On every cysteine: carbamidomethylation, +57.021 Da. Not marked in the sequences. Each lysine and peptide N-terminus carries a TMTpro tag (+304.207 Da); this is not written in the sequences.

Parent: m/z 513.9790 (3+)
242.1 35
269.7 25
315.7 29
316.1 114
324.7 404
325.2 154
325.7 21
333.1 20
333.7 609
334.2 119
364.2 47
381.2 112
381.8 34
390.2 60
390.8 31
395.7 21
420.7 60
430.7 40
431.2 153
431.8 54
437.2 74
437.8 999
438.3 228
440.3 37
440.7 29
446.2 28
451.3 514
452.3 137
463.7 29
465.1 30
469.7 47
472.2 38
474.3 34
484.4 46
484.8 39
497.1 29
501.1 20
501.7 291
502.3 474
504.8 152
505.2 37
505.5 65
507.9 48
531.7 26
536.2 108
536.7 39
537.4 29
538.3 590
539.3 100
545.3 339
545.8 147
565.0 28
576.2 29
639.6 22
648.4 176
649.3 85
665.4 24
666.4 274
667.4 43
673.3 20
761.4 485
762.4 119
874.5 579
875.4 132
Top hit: IDDLIQSK (confidence 99%)
Mass error: -0.9 ppm; Explained intensity: 70%; Bonds covered: 6 of 7; Protein: Penicillin amidase (KY5_3385c, A0A291QA90); Protein's organism: Streptomyces formicae; Observed mass: 1538.915 Da; Order not fixed by the main ion series: I1-D2
Fragment ions: 324.7 = b3^2+, 333.7 = y3^2+, 381.2 = b4^2+ or y4-18^2+, 437.8 = b5^2+, 451.3 = y1, 452.3 = y1 isotope, 501.7 = b6^2+, 504.8 = y6^2+, 536.2 = b7-18^2+, 538.3 = y2, 539.3 = y2 isotope, 545.3 = b7^2+, 648.4 = b3, 649.3 = b3 isotope, 666.4 = y3, 667.4 = y3 isotope, 761.4 = b4, 762.4 = b4 isotope, 874.5 = b5, 875.4 = b5 isotope

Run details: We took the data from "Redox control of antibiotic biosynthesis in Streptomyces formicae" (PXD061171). The biological material was derived from Streptomyces formicae. Digestion of the proteins employed trypsin. Spectra from Orbitrap Eclipse, fragmentation method CID. Fragment tolerance: 0.5 m/z.